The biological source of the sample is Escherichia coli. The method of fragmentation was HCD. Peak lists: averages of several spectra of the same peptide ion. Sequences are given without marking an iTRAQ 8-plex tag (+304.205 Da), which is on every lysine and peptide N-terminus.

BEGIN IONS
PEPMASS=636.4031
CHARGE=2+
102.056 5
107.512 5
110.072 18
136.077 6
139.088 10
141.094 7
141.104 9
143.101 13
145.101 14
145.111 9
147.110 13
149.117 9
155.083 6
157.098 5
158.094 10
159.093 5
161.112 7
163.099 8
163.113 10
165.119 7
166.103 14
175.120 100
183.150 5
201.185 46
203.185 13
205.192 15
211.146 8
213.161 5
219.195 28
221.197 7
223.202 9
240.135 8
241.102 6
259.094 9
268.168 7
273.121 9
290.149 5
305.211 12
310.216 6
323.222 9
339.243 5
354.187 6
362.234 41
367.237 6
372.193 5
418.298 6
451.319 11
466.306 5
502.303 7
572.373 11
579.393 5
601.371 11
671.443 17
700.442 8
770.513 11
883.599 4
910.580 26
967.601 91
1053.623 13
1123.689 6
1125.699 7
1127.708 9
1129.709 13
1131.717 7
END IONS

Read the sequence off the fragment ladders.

Precursor neutral mass is 1270.792 Da (m/z 636.4031, charge state 2+).

y ions, from the C-terminus, starting at water plus a proton (19.018):
y1 175.120: +156.102 = R
y2 290.149: +115.029 = D
y4 502.303: +212.154 = a gap (could be L/I + V, in either order)
y5 601.371: +99.068 = V
y6 700.442: +99.071 = V
y8 910.580: +210.138 = a gap (could be L/I + P, in either order)
From the end of the y ladder to the whole peptide (MH+): 361.22 = G with the terminal +304.21

Reading from the N-terminal end, the b series starts at a proton (1.007):
b1 362.234: +361.227 = G with the terminal +304.21
b3 572.373: +210.139 = a gap (could be L/I + P, in either order)
b4 671.443: +99.070 = V
b5 770.513: +99.070 = V
b6 883.599: +113.086 = L/I
Spacing between the final b ion and MH+ minus water: 370.19 = residues not identified by this step

Given the precursor mass, the b ion at 883.599 and the y ion at 290.149 break bonds that are 99.06 apart: V

What the steps support is G(210.139 Da)VVLVDR; they leave the rest open. Mass does not tell L from I, so L stands for either.

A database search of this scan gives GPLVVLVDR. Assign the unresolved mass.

PL weighs 210.137, for the gap of 210.139.
Whole peptide: calculated 1270.792 Da, measured 1270.792.

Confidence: very high
Fragment assignments:
| m/z | ion |
|---|---|
| 158.094 | y1-NH3 |
| 175.120 | y1 |
| 273.121 | y2-NH3 |
| 290.149 | y2 |
| 305.211 | tag ion |
| 310.216 | int(PLV) |
| 362.234 | b1 |
| 372.193 | y3-NH3 |
| 502.303 | y4 |
| 572.373 | b3 |
| 601.371 | y5 |
| 671.443 | b4 |
| 700.442 | y6 |
| 770.513 | b5 |
| 883.599 | b6 |
| 910.580 | y8 |